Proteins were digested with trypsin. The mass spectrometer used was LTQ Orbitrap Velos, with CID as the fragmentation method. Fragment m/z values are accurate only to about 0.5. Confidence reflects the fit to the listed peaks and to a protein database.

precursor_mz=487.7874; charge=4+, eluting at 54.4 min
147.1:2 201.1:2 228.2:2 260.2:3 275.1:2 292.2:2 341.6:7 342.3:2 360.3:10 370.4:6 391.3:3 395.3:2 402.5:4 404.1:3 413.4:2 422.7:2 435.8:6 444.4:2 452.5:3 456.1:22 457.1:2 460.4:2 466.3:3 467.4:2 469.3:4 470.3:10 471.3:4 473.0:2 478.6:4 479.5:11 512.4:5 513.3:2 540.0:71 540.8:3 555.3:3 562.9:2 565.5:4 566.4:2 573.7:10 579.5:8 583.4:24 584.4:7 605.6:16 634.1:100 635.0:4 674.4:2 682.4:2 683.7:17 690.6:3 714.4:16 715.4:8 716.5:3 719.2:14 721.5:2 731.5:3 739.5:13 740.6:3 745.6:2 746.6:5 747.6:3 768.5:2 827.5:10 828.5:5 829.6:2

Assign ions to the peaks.
y10++ (540.0) | y10+++ (360.3) | y11++ +M (605.6) | y12++ +G (634.1) | y13++ +V (683.7) | y14++ +A (719.2) | y15++ +V (768.5) | b5 (512.4) | b6 +A (583.4) | b7 +V (682.4) | b8 +G (739.5) | b9++ +M (435.8) | b4-H2O (395.3) | y8++ or y13+++ (456.1) | b5 iso1 (513.3) | b8 iso1 (740.6)

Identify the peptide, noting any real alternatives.
LVSLVAVGMPAEIPAPQKK [high, 99%]

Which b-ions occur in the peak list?
b5, b6, b7, b8 and b9.

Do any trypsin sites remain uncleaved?
Missed sites: 1, after K18.